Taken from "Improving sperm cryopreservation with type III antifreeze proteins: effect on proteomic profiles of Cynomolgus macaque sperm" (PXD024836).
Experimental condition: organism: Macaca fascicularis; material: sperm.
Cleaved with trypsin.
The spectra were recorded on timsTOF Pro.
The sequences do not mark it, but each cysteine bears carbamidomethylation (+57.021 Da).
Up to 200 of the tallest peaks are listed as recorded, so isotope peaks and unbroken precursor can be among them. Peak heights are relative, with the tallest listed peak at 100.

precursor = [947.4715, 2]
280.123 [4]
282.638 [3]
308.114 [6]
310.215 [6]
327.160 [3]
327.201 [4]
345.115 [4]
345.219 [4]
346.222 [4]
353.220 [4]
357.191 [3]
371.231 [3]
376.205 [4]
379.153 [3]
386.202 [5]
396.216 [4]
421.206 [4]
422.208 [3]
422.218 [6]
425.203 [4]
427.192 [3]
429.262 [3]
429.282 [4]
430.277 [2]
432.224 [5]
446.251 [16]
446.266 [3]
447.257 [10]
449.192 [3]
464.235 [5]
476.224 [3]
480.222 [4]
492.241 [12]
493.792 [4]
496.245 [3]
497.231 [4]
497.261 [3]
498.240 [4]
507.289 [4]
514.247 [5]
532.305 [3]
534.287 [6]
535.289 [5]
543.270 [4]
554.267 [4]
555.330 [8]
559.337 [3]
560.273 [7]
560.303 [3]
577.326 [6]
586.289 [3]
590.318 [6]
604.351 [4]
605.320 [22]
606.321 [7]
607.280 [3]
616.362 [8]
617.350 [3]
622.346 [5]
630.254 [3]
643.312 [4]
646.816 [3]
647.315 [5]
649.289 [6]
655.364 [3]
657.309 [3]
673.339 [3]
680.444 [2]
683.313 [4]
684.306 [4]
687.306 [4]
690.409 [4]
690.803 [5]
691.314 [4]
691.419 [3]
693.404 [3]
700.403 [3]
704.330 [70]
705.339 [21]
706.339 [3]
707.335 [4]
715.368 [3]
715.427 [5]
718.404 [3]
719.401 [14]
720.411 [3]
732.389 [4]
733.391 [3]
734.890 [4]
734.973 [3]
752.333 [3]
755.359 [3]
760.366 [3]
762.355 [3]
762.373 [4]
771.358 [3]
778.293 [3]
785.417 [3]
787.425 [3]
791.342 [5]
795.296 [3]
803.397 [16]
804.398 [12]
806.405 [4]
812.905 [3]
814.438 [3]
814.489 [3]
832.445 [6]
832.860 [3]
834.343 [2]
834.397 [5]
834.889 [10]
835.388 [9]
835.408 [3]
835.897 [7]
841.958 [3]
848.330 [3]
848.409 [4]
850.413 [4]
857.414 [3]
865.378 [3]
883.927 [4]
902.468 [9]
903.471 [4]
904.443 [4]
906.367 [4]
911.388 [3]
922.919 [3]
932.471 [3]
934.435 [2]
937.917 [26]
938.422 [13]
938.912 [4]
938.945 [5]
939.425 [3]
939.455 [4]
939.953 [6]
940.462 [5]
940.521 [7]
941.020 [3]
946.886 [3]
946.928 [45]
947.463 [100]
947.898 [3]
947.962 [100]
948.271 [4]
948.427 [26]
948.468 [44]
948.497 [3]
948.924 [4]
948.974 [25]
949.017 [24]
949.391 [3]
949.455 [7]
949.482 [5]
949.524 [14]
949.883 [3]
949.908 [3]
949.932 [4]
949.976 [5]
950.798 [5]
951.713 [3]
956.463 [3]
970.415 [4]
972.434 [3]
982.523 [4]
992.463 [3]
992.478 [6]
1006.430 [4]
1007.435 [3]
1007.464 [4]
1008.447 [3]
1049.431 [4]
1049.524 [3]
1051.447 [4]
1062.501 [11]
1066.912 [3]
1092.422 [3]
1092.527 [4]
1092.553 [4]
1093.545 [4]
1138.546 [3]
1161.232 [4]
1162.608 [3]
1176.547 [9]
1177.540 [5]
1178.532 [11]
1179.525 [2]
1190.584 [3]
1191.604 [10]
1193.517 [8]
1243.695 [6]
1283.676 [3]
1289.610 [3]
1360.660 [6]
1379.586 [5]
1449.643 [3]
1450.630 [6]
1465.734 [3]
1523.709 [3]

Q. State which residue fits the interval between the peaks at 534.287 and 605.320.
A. Measured gap 71.033 versus residue mass 71.037: a match to alanine (A).

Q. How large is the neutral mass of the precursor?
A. The value is 1892.928 Da, the product of (m/z − 1.00728) and 2.

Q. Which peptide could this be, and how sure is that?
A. LISGYALNCVVGSQGMPK 0.99

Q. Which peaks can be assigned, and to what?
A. {"432.224": "y4+", "560.273": "y5+", "647.315": "y6+", "704.330": "y7+", "803.397": "y8+", "902.468": "y9+", "1062.501": "y10+", "1176.547": "y11+", "1289.610": "y12+", "1360.660": "y13+", "1523.709": "y14+", "762.373": "y14++", "834.397": "y16++", "371.231": "b4+", "534.287": "b5+", "605.320": "b6+", "718.404": "b7+", "832.445": "b8+", "992.478": "b9+", "357.191": "y3-H2O+", "543.270": "y5-NH3+", "687.306": "y7-NH3+", "353.220": "b4-H2O+", "700.403": "b7-H2O+", "814.438": "b8-H2O+", "577.326": "a6+", "690.409": "a7+", "938.945": "prec-NH3++", "421.206": "int ISGY", "606.321": "b6+ iso1", "705.339": "y7+ iso1", "706.339": "y7+ iso2", "804.398": "y8+ iso1", "903.471": "y9+ iso1", "939.455": "prec-NH3++ iso1", "939.953": "prec-NH3++ iso2", "940.462": "prec-NH3++ iso3", "1177.540": "y11+ iso1"}

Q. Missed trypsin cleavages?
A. No missed cleavages.

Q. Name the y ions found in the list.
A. y4, y5, y6, y7, y8, y9, y10, y11, y12, y13, y14 and y16.

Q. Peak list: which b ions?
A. b4, b5, b6, b7, b8 and b9.

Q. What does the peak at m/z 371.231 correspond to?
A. Ion: b4+. m/z: 371.231. Corresponds to the first 4 residues (LISG), charge 1+.